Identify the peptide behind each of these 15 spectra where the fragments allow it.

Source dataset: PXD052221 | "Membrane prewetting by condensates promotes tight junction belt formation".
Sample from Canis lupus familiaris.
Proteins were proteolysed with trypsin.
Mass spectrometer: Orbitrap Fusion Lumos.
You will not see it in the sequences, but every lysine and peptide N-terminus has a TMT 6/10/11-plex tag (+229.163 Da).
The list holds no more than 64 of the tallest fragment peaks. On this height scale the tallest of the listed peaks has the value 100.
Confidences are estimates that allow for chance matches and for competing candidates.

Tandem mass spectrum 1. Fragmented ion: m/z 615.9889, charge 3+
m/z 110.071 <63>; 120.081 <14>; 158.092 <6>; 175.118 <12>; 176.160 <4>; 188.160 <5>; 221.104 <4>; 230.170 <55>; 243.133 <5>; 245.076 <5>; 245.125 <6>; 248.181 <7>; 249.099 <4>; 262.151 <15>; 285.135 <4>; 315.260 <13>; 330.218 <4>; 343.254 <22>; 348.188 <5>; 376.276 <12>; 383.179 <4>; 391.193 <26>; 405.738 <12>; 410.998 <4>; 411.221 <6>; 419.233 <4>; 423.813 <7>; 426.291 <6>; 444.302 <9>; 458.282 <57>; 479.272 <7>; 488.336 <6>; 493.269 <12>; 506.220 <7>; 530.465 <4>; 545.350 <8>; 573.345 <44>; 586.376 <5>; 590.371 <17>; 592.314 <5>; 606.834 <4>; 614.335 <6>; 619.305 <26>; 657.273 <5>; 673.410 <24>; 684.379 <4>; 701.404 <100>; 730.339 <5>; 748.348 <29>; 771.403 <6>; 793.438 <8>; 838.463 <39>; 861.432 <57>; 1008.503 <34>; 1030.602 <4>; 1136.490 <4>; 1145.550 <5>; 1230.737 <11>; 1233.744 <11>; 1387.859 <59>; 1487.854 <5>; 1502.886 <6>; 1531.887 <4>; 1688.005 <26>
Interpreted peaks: 110.07: immonium H, 120.08: immonium F, 158.09: y1-NH3+, 175.12: y1+, 230.17: whole tag, 243.13: internal-IE, 245.08: internal-DE, 245.13: y2-NH3+, 262.15: y2+, 285.14: internal-HF, 315.26: a1+, 343.25: b1+, 391.19: y3+, 411.22: b5-NH3++, 426.29: b2-H2O+, 444.30: b2+, 493.27: b6++, 506.22: y4+, 545.35: a3+, 573.35: b3+, 614.34: b8++, 619.31: y5+, 673.41: a4+, 684.38: b4-NH3+, 701.40: b4+, 730.34: y6-H2O+, 748.35: y6+, 838.46: b5+, 861.43: y7+, 1008.50: y8+, 1145.55: y9+
Top hit: ITEQHFIELDESR
Estimated probability: 0.99
Other possibilities: none close
Chemical formula: C78[13C]4H129N20[15N]O27
Bond coverage: 12 of 12

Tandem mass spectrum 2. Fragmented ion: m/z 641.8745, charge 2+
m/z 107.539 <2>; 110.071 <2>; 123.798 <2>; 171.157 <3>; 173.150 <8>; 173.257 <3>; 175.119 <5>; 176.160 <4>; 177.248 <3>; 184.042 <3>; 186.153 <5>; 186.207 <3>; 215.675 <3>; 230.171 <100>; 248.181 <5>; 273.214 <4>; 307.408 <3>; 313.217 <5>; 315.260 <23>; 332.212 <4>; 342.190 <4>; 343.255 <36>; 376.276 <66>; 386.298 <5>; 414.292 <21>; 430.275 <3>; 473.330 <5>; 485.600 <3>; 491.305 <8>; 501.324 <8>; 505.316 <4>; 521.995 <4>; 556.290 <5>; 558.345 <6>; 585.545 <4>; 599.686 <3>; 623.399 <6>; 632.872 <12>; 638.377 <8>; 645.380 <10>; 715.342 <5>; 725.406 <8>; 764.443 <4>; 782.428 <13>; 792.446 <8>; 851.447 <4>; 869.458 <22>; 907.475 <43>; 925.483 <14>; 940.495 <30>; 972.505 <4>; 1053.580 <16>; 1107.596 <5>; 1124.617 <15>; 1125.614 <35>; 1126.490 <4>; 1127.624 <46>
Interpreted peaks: 230.17: whole tag, 315.26: a1+, 343.26: b1+, 376.28: y1+, 386.30: a2+, 414.29: b2+, 473.33: a3+, 491.31: y2+, 501.32: b3+, 558.35: b4+, 632.87: precursor-H2O++, 638.38: y3+, 645.38: b5+, 725.41: y4+, 782.43: y5+, 792.45: b6+, 851.45: y6-H2O+, 869.46: y6+, 907.48: b7+, 940.50: y7+
Top hit: LASGSFDK
Estimated probability: 0.99
Other possibilities: none close
Chemical formula: C52[13C]8H97N11[15N]2O17
Bond coverage: 7 of 7

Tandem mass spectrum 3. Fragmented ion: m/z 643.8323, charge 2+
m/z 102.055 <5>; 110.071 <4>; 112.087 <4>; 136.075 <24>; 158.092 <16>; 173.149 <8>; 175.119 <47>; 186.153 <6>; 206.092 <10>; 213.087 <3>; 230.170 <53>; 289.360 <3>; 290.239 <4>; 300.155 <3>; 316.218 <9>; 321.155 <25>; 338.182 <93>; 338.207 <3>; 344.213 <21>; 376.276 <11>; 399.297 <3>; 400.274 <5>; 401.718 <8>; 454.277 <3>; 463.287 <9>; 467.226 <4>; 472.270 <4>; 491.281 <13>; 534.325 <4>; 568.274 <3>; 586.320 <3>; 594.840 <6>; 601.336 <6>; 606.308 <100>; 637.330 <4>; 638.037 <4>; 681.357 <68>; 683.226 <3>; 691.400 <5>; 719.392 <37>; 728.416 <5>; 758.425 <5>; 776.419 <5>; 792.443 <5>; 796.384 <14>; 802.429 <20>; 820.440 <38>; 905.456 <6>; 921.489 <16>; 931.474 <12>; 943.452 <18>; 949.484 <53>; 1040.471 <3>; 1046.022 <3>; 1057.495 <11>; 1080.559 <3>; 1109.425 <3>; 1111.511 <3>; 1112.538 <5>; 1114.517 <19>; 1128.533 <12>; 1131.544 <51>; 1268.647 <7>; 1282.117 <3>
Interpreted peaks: 102.06: immonium E, 112.09: immonium R-NH3, 136.08: immonium Y, 158.09: y1-NH3+, 175.12: y1+, 230.17: whole tag, 316.22: a1+, 321.16: y2-NH3+, 338.18: y2+, 344.21: b1+, 463.29: a2+, 467.23: y3+, 491.28: b2+, 568.27: y4+, 606.31: b3+, 681.36: y5+, 691.40: a4+, 719.39: b4+, 792.44: a5+, 796.38: y6+, 802.43: b5-H2O+, 820.44: b5+, 921.49: a6+, 931.47: b6-H2O+, 943.45: y7+, 949.48: b6+, 1112.54: b7+
Top hit: NFDLTEYR
Estimated probability: 0.99
Other possibilities: none close
Chemical formula: C55[13C]4H88N13[15N]O18
Bond coverage: 7 of 7
Protein: Unconventional myosin-Vb (MYO5B, A0A8P0T007)

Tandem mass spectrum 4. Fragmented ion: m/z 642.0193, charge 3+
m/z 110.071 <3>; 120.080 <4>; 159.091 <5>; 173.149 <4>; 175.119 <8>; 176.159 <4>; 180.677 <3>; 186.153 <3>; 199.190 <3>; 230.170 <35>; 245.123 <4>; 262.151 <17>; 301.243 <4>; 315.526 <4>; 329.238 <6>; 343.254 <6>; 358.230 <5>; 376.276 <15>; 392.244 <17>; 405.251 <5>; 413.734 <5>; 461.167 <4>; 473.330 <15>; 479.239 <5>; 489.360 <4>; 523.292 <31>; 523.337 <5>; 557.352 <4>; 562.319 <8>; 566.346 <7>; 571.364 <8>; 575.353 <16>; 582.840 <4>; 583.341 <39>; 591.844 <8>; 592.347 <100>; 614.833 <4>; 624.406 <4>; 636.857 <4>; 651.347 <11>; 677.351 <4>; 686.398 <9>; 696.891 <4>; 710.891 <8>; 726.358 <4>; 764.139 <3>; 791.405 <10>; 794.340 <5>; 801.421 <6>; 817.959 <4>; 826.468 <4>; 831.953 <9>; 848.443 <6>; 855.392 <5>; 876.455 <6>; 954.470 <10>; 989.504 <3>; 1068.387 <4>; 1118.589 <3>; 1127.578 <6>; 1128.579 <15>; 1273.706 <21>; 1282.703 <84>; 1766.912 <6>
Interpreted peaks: 120.08: immonium F, 175.12: y1+, 230.17: whole tag, 245.12: y2-NH3+, 262.15: y2+, 343.25: b1+, 562.32: y7++, 571.36: b3+, 651.35: y5+, 677.35: y9++, 686.40: b4+, 710.89: b8++, 791.41: y11++, 801.42: b5+, 831.95: b10++, 1273.71: b7+
Top hit: LLDDDKDFIESR
Estimated probability: 0.99
Other possibilities: none close
Chemical formula: C79[13C]8H140N18[15N]2O28
Bond coverage: 8 of 11
Protein: AP-5 complex subunit mu-1 (AP5M1, A0A8C0Q9V9)

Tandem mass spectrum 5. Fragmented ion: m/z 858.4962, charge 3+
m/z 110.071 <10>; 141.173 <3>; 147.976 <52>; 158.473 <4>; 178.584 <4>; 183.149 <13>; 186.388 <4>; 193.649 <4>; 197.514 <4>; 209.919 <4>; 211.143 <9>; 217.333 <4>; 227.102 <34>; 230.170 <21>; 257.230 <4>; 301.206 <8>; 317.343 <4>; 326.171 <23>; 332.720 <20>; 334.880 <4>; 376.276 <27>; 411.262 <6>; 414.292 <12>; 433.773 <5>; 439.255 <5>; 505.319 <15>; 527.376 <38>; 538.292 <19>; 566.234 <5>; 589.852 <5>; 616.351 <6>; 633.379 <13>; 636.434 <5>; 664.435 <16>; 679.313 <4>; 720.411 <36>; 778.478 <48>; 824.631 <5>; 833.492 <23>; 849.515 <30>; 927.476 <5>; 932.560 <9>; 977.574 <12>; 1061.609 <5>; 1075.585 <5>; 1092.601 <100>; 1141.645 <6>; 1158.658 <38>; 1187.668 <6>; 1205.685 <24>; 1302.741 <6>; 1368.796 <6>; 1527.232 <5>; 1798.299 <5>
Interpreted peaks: 110.07: immonium H, 183.15: internal-LP-CO, 211.14: internal-LP, 227.10: internal-PE, 230.17: whole tag, 301.21: b1+, 326.17: internal-DLP, 332.72: b4++, 376.28: y1+, 414.29: b2+, 439.26: internal-DLPI, 505.32: y2+, 527.38: b3+, 538.29: b8-NH3++, 616.35: y3-NH3+, 633.38: y3+, 664.44: b4+, 720.41: y4+, 778.48: b5+, 833.49: y5+, 849.52: b6+, 932.56: y6+, 977.57: b7+, 1061.61: y7+, 1092.60: b8+, 1158.66: y8+, 1187.67: b9-H2O+, 1205.69: b9+, 1302.74: b10+, 1368.80: y10+
Top hit: AILHNAQDLPIPEVLSQEK
Estimated probability: 0.99
Other possibilities: none close
Chemical formula: C110[13C]8H195N27[15N]2O34
Bond coverage: 18 of 18

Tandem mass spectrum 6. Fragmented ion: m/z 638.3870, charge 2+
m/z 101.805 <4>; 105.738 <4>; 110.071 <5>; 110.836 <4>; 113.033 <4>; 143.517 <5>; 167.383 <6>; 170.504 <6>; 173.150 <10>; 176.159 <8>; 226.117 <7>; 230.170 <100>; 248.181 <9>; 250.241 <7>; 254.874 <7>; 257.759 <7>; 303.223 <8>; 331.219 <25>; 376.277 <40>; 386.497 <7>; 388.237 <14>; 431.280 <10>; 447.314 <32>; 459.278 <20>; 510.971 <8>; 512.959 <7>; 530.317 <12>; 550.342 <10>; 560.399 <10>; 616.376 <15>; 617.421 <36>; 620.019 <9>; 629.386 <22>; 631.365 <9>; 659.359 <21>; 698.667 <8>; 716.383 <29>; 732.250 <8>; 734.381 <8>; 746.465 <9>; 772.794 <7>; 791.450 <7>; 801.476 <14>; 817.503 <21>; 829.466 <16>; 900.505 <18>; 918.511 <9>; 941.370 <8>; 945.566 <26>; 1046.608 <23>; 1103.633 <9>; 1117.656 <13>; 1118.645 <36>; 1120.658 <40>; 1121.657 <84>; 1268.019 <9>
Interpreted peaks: 230.17: whole tag, 303.22: a1+, 331.22: b1+, 376.28: y1+, 388.24: b2+, 431.28: a3+, 447.31: y2+, 459.28: b3+, 530.32: b4+, 560.40: y3+, 617.42: y4+, 629.39: precursor-H2O++, 631.37: a5+, 659.36: b5+, 716.38: b6+, 746.47: y5+, 801.48: a7+, 817.50: y6+, 829.47: b7+, 900.51: b8+, 945.57: y8+
Top hit: TGAAEGLAK
Estimated probability: 0.99
Other possibilities: none close
Chemical formula: C50[13C]8H100N12[15N]2O17
Bond coverage: 8 of 8
Protein: Non-SMC condensin I complex subunit G (NCAPG, A0A8C0RWW9)

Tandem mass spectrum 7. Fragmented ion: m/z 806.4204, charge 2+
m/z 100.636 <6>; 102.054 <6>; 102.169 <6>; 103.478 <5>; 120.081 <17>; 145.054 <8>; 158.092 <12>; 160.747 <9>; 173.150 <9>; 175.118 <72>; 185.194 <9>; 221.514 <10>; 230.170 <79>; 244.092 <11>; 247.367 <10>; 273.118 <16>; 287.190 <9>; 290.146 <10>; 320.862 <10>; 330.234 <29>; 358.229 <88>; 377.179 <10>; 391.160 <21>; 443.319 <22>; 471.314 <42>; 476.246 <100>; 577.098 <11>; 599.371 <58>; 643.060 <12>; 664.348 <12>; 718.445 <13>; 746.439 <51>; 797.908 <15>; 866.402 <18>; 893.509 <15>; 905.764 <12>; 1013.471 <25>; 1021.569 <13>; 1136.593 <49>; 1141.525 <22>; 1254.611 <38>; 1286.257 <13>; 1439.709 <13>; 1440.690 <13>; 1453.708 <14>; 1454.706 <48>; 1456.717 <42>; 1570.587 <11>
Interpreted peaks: 120.08: immonium F, 158.09: y1-NH3+, 175.12: y1+, 230.17: whole tag, 244.09: internal-QD, 273.12: y2-NH3+, 290.15: y2+, 330.23: a1+, 358.23: b1+, 377.18: y3+, 391.16: internal-FQD, 443.32: a2+, 471.31: b2+, 476.25: y4+, 599.37: b3+, 718.45: a4+, 746.44: b4+, 797.91: precursor-NH3++, 866.40: y7+, 893.51: b5+, 1013.47: y8+, 1021.57: b6+, 1136.59: b7+, 1141.53: y9+, 1254.61: y10+
Top hit: QLQFFQDVSDR
Estimated probability: 0.99
Other possibilities: none close
Chemical formula: C69[13C]4H111N18[15N]O22
Bond coverage: 10 of 10

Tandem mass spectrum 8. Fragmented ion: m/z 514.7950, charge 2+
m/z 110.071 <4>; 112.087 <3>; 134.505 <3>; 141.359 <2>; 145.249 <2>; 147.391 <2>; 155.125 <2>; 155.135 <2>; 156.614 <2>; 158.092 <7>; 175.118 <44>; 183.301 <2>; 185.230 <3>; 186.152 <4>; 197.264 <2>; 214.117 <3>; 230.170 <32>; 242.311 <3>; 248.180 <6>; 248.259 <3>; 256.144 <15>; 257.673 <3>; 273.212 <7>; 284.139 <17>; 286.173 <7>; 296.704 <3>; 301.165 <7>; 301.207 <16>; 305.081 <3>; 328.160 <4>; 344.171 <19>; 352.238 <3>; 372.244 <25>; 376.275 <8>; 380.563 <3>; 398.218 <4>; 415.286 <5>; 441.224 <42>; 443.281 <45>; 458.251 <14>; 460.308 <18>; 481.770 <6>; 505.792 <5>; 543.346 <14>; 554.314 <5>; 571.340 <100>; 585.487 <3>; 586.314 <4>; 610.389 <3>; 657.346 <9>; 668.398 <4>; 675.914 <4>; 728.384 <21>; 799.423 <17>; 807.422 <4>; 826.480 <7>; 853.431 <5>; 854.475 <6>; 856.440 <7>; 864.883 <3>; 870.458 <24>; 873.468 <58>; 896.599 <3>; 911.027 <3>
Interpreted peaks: 112.09: immonium R-NH3, 158.09: y1-NH3+, 175.12: y1+, 230.17: whole tag, 256.14: internal-PW-CO, 273.21: a1+, 284.14: internal-PW, 301.21: b1+, 344.17: y2-NH3+, 372.24: b2+, 415.29: a3+, 441.22: y3-NH3+, 443.28: b3+, 458.25: y3+, 505.79: precursor-H2O++, 543.35: a4+, 554.31: b4-NH3+, 571.34: b4+, 586.31: y4+, 657.35: y5+, 668.40: b5+, 728.38: y6+, 826.48: a6+, 854.48: b6+
Top hit: AAAQPWR
Estimated probability: 0.99
Other possibilities: none close
Chemical formula: C44[13C]4H74N13[15N]O11
Bond coverage: 6 of 6
Protein: 2'-5'-oligoadenylate synthase 3 (OAS3, A0A8C0PKB3)

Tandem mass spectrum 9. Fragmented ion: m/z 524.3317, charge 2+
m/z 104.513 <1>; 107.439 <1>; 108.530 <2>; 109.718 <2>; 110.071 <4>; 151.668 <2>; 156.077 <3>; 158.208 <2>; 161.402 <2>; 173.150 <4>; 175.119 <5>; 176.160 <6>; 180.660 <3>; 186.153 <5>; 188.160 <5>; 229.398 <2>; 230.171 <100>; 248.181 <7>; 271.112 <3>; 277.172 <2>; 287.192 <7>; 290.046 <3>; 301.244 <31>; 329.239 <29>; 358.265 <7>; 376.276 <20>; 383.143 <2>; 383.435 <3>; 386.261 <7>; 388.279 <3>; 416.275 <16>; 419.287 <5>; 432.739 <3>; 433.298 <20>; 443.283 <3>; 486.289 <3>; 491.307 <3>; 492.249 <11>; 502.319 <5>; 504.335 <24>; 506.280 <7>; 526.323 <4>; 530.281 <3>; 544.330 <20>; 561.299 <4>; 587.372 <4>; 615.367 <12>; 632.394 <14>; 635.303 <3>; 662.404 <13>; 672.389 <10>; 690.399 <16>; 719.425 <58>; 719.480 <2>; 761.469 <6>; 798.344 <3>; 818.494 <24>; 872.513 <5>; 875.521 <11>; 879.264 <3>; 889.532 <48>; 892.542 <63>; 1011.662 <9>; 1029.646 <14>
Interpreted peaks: 230.17: whole tag, 301.24: a1+, 329.24: b1+, 358.27: a2+, 376.28: y1+, 386.26: b2+, 416.28: y2-NH3+, 433.30: y2+, 443.28: b3+, 504.34: y3+, 526.32: b4-H2O+, 544.33: b4+, 587.37: y4-H2O+, 615.37: b5+, 662.40: y5+, 672.39: b6+, 719.43: y6+
Top hit: VGGTAGK
Estimated probability: 0.99
Other possibilities: none close
Chemical formula: C40[13C]8H84N10[15N]2O13
Bond coverage: 6 of 6

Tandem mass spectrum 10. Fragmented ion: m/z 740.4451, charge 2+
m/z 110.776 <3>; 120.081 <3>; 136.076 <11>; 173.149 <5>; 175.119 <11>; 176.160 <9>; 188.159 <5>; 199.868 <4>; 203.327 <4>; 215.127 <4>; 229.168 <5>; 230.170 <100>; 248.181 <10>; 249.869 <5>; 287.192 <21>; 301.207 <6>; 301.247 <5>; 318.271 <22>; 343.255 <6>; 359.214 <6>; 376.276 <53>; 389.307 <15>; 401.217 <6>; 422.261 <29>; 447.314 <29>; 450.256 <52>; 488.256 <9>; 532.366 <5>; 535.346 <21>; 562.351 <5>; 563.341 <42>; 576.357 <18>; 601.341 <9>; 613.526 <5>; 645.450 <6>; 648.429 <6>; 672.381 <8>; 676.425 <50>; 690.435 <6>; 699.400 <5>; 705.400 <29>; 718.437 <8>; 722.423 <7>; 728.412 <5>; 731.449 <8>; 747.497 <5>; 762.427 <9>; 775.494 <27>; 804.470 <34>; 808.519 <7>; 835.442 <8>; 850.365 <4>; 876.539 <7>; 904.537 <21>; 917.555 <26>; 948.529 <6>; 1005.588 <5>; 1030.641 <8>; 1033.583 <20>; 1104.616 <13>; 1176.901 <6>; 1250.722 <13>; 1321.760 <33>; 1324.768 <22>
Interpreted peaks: 136.08: immonium Y, 230.17: whole tag, 287.19: b1+, 376.28: y1+, 422.26: a2+, 447.31: y2+, 450.26: b2+, 535.35: a3+, 563.34: b3+, 576.36: y3+, 648.43: a4+, 676.43: b4+, 705.40: y4+, 731.45: precursor-H2O++, 747.50: a5+, 775.49: b5+, 804.47: y5+, 876.54: a6+, 904.54: b6+, 917.56: y6+, 1005.59: a7+, 1030.64: y7+, 1033.58: b7+, 1104.62: b8+
Top hit: GYILVEEAK
Estimated probability: 0.99
Other possibilities: none close
Chemical formula: C63[13C]8H116N12[15N]2O19
Bond coverage: 8 of 8
Protein: procollagen-proline 4-dioxygenase (P4HA2, A0A8C0QLQ2)

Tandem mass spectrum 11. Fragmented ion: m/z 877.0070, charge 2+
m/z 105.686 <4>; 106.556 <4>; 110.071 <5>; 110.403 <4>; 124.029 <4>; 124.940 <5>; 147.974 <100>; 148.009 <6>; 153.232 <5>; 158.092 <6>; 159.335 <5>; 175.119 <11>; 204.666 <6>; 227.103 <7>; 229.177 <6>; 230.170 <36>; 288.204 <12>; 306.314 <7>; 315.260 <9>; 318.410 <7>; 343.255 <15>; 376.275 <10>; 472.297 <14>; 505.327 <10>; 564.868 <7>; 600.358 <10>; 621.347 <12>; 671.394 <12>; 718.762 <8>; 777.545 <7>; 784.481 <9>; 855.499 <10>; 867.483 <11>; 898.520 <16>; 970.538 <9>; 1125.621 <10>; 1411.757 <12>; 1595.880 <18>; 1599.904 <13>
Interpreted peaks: 158.09: y1-NH3+, 175.12: y1+, 230.17: whole tag, 288.20: y2+, 315.26: a1+, 343.26: b1+, 472.30: b2+, 600.36: b3+, 671.39: b4+, 784.48: b5+, 855.50: y7+, 898.52: b6+
Top hit: LEQALNPEVLELR
Estimated probability: 0.99
Other possibilities: none close
Chemical formula: C75[13C]4H134N19[15N]O24
Bond coverage: 8 of 12
Protein: BolA-like protein 1 (BOLA1, A0A8C0QH85)

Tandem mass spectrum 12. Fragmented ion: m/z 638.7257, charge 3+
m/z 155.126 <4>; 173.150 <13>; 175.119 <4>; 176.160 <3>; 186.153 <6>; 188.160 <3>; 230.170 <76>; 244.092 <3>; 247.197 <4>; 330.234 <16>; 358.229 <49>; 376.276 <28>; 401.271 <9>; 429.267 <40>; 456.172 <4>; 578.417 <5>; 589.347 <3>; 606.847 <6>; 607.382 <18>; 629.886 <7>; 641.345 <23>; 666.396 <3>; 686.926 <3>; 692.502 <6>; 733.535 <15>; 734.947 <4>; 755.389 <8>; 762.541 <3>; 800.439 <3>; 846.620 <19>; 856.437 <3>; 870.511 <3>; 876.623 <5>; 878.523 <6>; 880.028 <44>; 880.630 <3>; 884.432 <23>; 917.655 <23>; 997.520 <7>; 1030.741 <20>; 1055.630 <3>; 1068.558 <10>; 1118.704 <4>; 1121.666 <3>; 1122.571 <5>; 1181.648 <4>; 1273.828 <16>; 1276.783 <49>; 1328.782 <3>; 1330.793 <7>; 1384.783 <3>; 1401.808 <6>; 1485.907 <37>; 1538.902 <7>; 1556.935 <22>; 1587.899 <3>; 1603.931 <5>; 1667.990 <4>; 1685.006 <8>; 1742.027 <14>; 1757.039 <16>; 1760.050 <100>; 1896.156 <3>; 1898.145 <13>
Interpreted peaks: 230.17: whole tag, 244.09: internal-NE, 330.23: a1+, 358.23: b1+, 376.28: y1+, 401.27: a2+, 429.27: b2+, 456.17: internal-PDNE, 641.35: b4+, 733.54: y2+, 734.95: y9-NH3++, 755.39: b5+, 846.62: y3+, 856.44: a6+, 884.43: b6+, 917.66: y4+, 997.52: b7+, 1030.74: y5+, 1068.56: b8+, 1181.65: b9+, 1273.83: y7+, 1485.91: y9+, 1538.90: b10+, 1556.94: y10+
Top hit: QAPDNELAIKK
Estimated probability: 0.99
Other possibilities: none close
Chemical formula: C77[13C]12H151N18[15N]3O24
Bond coverage: 9 of 10
Protein: Cell growth-regulating nucleolar protein (LOC606831, A0A8C0SSF9)

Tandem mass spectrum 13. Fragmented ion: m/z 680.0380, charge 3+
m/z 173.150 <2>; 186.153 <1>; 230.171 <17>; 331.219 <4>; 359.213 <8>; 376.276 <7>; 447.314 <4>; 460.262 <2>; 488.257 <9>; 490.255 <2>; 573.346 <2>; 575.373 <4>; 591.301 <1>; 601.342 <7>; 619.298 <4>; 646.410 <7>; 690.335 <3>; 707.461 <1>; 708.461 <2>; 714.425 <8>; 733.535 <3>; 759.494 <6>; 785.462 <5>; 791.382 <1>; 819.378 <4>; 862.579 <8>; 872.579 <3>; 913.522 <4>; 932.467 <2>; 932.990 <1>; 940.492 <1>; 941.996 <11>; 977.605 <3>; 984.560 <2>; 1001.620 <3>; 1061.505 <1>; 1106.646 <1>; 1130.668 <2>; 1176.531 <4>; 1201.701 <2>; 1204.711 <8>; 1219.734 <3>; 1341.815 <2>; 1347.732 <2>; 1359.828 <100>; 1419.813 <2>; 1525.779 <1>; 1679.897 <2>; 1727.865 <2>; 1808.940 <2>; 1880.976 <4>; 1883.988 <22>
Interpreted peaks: 230.17: whole tag, 331.22: a1+, 359.21: b1+, 376.28: y1+, 490.26: b2+, 591.30: a3+, 619.30: b3+, 690.34: b4+, 733.54: y2+, 791.38: a5+, 819.38: b5+, 862.58: y3+, 932.47: b6+, 977.61: y4+, 1061.51: b7+, 1106.65: y5+, 1176.53: b8+, 1219.73: y6+, 1419.81: y8+, 1679.90: y10+
Top hit: EMEAELEDEKK
Estimated probability: 0.99
Other possibilities: none close
Chemical formula: C79[13C]12H151N16[15N]3O30S
Bond coverage: 10 of 10
Protein: Myosin-9 (MYH9, Q258K2)

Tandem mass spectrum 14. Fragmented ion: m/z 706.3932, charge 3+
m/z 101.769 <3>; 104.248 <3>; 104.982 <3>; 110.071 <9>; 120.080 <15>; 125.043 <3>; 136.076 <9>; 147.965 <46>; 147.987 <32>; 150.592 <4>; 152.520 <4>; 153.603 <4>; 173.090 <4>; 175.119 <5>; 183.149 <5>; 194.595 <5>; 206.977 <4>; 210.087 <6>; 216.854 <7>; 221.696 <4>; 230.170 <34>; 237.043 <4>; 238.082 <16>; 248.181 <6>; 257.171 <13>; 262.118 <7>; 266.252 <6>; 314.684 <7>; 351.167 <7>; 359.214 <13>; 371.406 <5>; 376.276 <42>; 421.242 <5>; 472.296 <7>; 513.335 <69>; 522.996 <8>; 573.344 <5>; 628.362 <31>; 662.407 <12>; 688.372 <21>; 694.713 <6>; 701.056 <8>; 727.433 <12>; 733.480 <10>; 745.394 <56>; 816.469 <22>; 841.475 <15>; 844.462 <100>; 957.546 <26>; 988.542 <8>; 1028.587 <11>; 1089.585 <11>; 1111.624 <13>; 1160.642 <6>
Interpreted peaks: 110.07: immonium H, 120.08: immonium F, 173.09: internal-AT, 230.17: whole tag, 257.17: y2++, 262.12: internal-FN, 314.68: y3++, 359.21: b1+, 376.28: y1+, 421.24: y5++, 472.30: b2+, 513.34: y2+, 573.34: b3+, 628.36: y3+, 688.37: b4+, 727.43: y4+, 745.39: b5+, 816.47: a6+, 841.48: y5+, 844.46: b6+, 957.55: b7+, 988.54: y6+, 1028.59: b8+, 1089.59: y7+, 1111.62: b9-H2O+
Top hit: ELTDGVIATFNVDHK
Estimated probability: 0.99
Other possibilities: none close
Chemical formula: C89[13C]8H155N21[15N]2O29
Bond coverage: 14 of 14

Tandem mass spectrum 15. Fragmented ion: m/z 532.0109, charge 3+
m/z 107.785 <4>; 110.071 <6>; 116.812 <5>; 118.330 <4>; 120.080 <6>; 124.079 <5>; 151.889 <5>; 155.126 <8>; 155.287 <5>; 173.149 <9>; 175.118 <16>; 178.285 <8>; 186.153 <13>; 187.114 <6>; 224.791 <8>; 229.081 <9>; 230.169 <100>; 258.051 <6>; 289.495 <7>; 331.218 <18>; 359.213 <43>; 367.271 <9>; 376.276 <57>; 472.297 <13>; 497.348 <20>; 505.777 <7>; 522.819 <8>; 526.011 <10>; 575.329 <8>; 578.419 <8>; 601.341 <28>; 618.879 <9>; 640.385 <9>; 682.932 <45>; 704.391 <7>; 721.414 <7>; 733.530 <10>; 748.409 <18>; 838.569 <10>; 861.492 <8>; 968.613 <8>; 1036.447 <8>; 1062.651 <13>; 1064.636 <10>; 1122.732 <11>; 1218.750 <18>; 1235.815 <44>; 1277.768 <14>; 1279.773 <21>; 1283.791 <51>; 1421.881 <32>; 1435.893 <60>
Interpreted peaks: 120.08: immonium F, 230.17: whole tag, 331.22: a1+, 359.21: b1+, 367.27: y2++, 376.28: y1+, 472.30: b2+, 497.35: y4++, 526.01: precursor-H2O+++, 601.34: b3+, 733.53: y2+, 748.41: b4+, 861.49: b5+, 1122.73: y5+, 1218.75: b6+, 1235.82: y6+
Top hit: EIEFLKK
Estimated probability: 0.65
Other possibilities: ELEFLKK - 0.35
These differ only by I and L, which have the same mass.